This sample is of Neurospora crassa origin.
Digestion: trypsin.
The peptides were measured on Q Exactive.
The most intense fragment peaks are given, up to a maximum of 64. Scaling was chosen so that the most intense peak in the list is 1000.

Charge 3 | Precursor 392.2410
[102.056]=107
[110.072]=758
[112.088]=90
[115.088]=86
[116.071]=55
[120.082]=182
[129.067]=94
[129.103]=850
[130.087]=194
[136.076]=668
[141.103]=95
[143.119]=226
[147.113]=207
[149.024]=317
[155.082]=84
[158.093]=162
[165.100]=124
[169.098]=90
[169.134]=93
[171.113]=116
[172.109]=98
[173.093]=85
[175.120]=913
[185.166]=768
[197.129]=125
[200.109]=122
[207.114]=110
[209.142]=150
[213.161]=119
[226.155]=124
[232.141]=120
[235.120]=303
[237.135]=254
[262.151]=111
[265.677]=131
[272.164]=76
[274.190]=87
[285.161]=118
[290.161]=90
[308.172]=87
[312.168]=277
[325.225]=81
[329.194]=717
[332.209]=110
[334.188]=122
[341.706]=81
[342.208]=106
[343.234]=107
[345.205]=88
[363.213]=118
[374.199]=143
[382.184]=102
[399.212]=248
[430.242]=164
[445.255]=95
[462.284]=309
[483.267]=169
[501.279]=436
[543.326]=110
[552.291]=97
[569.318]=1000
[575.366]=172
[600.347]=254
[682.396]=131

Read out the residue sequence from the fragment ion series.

Precursor m/z 392.2410, charge 3+, neutral mass 1173.701 Da.

The y ladder begins at 19.018 (water plus a proton) and is read from the C-terminus:
y1 175.120: +156.102 = R
y2 232.141: +57.021 = G
y3 329.194: +97.053 = P
y4 430.242: +101.048 = T
y5 501.279: +71.037 = A
y6 600.347: +99.068 = V
Taking the last y ion from MH+ leaves 574.36 = a gap of unknown composition

b ladder, read from the N-terminal end, beginning with a proton (1.007):
b2 226.155: +225.148 = tentatively K + P, order unknown
b3 363.213: +137.058 = H
b4 462.284: +99.071 = V
b5 575.366: +113.082 = L/I

What the steps support is [225.148 Da]HVLVATPGR; they leave the rest open. L = Leu or Ile.

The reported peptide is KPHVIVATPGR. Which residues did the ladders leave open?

KP accounts for the 225.148 gap (calc. 225.148).
The whole peptide comes to 1173.698 Da, against 1173.701 measured.

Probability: 99%
Marked peaks: y1+ = 175.120, y2+ = 232.141, y3+ = 329.194, y3++ = 165.100, y4+ = 430.242, y5+ = 501.279, y6+ = 600.347, b2+ = 226.155, b3+ = 363.213, b4+ = 462.284, b5+ = 575.366, y1-NH3+ = 158.093, y3-NH3+ = 312.168, y4-NH3++ = 207.114, y5-H2O+ = 483.267, b3-H2O+ = 345.205, b4-NH3+ = 445.255, PHV internal = 334.188, immonium H = 110.072, immonium R-NH3 = 112.088